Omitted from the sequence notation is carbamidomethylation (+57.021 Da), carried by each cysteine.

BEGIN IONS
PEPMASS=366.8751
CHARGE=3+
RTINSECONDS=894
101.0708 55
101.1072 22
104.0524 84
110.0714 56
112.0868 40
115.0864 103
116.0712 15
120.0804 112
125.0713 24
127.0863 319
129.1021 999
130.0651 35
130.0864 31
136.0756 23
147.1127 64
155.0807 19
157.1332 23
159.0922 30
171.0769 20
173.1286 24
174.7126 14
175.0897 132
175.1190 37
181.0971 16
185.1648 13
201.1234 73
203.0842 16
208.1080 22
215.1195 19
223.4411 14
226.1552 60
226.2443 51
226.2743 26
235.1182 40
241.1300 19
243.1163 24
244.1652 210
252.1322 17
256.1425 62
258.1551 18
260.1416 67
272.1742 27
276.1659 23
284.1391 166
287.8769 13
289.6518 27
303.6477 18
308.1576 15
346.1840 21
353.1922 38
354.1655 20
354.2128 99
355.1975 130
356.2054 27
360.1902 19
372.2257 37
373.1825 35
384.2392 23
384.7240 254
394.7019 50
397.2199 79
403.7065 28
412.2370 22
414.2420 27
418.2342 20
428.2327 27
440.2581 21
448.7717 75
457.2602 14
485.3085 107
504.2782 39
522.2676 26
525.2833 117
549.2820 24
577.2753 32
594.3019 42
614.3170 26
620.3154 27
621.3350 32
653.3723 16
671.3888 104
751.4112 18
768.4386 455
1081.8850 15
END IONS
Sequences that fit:
- AMKPWIQPK, probability 99%
Mods: none | Calculated monoisotopic mass: 1097.6056 Da | Precursor error: -1.9 ppm | Bonds covered: 7 of 8 | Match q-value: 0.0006 | Source protein: Alpha-S2-casein (CSN1S2, P02663) | Position in protein: 204-212 | Taxon: Bos taurus | Residues whose order the peaks leave open: A1-M2
Peak identities:
y1+	147.1127
y2+	244.1652
y3+	372.2257
y4+	485.3085
y5+	671.3888
y6+	768.4386
y6++	384.7240
y7++	448.7717
b2+	203.0842
b4+	428.2327
b5+	614.3170
y1-H2O+	129.1021
y1-NH3+	130.0864
y2-H2O+	226.1552
y3-H2O+	354.2128
y3-NH3+	355.1975
y6-NH3+	751.4112
y7-NH3++	440.2581
a2+	175.0897
internal-KPW	412.2370
internal-PWIQ	525.2833
imm(Q)	101.0708
imm(K)	101.1072
imm(M)	104.0524
imm(W)	159.0922

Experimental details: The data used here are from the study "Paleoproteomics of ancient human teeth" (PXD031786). The sample is from Homo sapiens. Sample details: material: ancient tooth. Cleavage enzyme: trypsin. MS instrument: Orbitrap Exploris 480.